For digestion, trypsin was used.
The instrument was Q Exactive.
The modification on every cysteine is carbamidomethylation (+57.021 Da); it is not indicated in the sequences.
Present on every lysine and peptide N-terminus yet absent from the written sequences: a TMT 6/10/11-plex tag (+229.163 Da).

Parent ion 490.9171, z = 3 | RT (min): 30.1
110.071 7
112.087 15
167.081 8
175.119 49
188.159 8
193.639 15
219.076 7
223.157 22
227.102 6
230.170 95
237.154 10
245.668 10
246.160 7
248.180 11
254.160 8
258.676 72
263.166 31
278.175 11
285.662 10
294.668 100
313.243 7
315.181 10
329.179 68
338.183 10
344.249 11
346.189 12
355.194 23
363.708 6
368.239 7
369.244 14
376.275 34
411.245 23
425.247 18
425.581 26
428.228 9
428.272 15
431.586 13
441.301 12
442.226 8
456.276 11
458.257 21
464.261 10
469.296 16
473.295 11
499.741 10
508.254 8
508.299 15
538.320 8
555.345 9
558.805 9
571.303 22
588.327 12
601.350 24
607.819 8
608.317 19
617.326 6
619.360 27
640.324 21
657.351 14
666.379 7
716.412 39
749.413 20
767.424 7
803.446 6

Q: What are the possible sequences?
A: {"RSDS(ph)PENK": 0.99}

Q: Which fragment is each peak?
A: imm R-NH3 at 112.087, b1++ at 193.639, whole tag at 230.170, b2++ at 237.154, b3-H2O++ at 285.662, b3++ at 294.668, b4-H3PO4++ at 329.179, y1 at 376.275, b6-H3PO4++ at 442.226, b2-NH3 at 456.276, p-H3PO4+++ at 458.257, b3-NH3 at 571.303, b3 at 588.327, y3-H2O at 601.350, y3 at 619.360, b4-H3PO4 at 657.351, y4 at 716.412

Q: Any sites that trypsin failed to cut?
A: 1 skipped, after R1.

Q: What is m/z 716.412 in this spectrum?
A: The signal at m/z 716.412 is annotated y4: the last 4 residues (PENK), charge 1+.

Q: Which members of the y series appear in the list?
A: y1, y3 and y4.